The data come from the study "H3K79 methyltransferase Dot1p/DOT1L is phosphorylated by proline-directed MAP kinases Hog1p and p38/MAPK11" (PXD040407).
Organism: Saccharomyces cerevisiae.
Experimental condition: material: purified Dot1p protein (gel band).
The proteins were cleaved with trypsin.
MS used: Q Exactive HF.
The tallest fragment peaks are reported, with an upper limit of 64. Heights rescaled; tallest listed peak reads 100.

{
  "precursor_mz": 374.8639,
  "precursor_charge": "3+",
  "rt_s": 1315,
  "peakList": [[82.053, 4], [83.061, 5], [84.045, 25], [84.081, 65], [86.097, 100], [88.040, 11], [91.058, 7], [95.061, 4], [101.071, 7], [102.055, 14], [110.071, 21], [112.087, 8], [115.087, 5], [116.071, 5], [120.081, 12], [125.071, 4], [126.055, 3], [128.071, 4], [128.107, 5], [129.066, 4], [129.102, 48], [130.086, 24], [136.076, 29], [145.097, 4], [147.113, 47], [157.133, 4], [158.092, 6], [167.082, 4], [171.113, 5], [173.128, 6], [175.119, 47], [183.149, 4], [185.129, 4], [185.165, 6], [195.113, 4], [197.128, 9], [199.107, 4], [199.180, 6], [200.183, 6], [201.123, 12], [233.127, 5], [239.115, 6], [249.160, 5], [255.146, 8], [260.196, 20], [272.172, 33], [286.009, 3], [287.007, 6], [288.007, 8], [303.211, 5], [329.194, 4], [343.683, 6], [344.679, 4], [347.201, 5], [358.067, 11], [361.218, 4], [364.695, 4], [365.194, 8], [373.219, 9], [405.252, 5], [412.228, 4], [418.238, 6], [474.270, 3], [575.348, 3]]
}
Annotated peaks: y(1) at 175.12; y(2) at 272.17; y(3) at 373.22; y(4) at 474.27; b(3) at 405.25; y(1)-NH3 at 158.09; y(2)-NH3 at 255.15; imm(E-H2O) at 84.05; imm(K-NH3) at 84.08; imm(L/I) at 86.10; imm(D) at 88.04; imm(E) at 102.06; imm(R-NH3) at 112.09; imm(Y) at 136.08
Likeliest peptide: KYLEDTTPR, probability 98%
PTMs: none
Elemental formula: C49H79N13O17
Error: -1.6 ppm
Intensity explained: 47%
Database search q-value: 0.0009
Protein: Glutamine--tRNA ligase (GLN4, P13188)
Residues: 561-569
Organism: Saccharomyces cerevisiae